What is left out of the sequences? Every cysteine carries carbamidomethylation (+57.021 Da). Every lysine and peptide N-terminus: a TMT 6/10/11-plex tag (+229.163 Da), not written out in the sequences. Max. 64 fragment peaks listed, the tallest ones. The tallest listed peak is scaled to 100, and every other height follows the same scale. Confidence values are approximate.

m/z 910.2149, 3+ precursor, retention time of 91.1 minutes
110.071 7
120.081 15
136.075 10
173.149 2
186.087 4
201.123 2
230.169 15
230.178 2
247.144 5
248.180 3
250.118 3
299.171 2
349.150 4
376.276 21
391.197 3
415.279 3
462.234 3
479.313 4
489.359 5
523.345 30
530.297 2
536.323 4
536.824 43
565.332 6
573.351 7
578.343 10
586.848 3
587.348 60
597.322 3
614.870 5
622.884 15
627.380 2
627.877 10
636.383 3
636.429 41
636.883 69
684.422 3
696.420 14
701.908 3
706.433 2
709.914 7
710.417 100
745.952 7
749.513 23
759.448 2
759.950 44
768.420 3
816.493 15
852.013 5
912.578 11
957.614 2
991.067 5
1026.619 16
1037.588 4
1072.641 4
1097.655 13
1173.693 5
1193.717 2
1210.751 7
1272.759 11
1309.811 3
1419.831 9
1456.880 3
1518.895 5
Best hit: KLEQDTVFVLANYILFK 99%
Formula: C122[13C]12H213N24[15N]3O32; Calculated mass: 2727.6184 Da; Mass error: +1.7 ppm; Matched intensity: 84%; Bonds covered: 14 of 16; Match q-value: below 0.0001; Protein match: Alpha-1-antitrypsin 1-5 (Serpina1e, Q00898); Location: 193-209
Assignments: 120.081 imm. F, 136.075 imm. Y, 186.087 int AN, 201.123 int TV, 230.169 tag ion, 247.144 int VF, 299.171 int LAN, 349.150 int ANY, 376.276 y1, 391.197 int NYI, 415.279 b3++, 462.234 int LANY, 479.313 b4++, 523.345 y2, 536.824 b5++, 578.343 b6-H2O++, 587.348 b6++, 627.877 b7-H2O++, 636.429 y3, 636.883 b7++, 701.908 b8-NH3++, 710.417 b8++, 749.513 y4, 759.950 b9++, 816.493 b10++, 852.013 b11++, 912.578 y5, 957.614 b4, 1026.619 y6, 1072.641 b5, 1097.655 y7, 1173.693 b6, 1193.717 y8-NH3, 1210.751 y8, 1272.759 b7, 1309.811 y9, 1419.831 b8, 1456.880 y10, 1518.895 b9

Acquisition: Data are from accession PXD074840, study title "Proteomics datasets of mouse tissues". The analysed material came from Mus musculus. The sample: strain: C57BL/6N; sex: male and female mixed in TMT set. The enzyme used for digestion was trypsin. Setup: Orbitrap Exploris 240, HCD.